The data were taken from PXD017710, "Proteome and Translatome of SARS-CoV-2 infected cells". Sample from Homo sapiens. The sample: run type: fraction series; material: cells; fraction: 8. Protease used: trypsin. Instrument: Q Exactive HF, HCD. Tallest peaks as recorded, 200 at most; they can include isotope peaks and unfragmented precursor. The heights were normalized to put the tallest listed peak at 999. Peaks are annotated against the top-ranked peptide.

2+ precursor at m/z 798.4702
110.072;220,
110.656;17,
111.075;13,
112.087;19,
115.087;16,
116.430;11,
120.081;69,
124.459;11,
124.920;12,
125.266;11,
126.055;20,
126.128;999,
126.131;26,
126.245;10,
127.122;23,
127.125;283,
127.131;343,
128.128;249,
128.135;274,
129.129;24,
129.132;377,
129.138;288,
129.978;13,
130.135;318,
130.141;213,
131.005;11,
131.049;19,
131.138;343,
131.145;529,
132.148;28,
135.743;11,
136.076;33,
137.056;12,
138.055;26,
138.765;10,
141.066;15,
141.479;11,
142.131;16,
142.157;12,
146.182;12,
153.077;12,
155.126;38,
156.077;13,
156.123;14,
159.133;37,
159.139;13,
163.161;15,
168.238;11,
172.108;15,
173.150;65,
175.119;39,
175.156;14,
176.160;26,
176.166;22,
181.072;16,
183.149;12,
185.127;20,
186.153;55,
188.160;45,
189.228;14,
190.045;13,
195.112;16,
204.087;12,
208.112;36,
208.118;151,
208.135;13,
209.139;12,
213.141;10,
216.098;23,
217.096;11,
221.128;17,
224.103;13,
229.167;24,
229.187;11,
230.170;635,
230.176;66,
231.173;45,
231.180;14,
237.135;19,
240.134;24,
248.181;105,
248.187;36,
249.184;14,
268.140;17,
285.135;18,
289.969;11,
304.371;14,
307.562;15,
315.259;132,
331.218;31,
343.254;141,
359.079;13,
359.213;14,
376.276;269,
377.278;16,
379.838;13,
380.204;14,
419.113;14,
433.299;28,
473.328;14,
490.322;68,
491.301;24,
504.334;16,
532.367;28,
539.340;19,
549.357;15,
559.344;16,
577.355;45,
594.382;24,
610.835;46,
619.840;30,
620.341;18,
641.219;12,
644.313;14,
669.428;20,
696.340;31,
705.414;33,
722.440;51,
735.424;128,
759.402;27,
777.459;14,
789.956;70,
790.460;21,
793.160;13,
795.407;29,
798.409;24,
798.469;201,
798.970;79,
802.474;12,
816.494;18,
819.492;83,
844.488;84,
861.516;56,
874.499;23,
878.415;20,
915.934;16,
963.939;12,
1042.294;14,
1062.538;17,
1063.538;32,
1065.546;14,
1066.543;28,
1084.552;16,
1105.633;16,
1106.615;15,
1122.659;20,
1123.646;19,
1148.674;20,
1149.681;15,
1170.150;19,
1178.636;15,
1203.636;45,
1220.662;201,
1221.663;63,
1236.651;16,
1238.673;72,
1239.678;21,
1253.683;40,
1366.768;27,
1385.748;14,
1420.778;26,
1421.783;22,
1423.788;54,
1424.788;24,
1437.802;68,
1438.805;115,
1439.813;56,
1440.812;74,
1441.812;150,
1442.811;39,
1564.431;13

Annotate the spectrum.
y1	376.276
y2	491.301
y4	735.424
y7	1106.615
y8	1253.683
b1	343.254
b2	490.322
b3	577.355
b4	705.414
b5	861.516
b7	1105.633
b8	1220.662
b8^2	610.835
y4-H2O^2	359.213
y5-NH3	874.499
y8-NH3	1236.651
b3-H2O	559.344
b5-NH3	844.488
b8-NH3	1203.636
a1	315.259
a3	549.357
p-NH3^2	789.956
p^2	798.469
imm. R-NH3	112.087
imm. F	120.081
whole tag	230.170
reporter	126.128
reporter	126.131
reporter	127.122
reporter	127.125
reporter	127.131
reporter	128.128
reporter	128.135
reporter	129.129
reporter	129.132
reporter	129.138
reporter	130.135
reporter	130.141
reporter	131.138
reporter	131.145
reporter 13C	132.148
whole tag 13C	231.173
y1 13C	377.278
p-NH3^2 13C	790.460
p^2 13C	798.970
b8 13C	1221.663

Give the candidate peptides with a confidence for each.
(+229.16)-IFSQRPFDK(+229.16)
Chance of being right: 0.99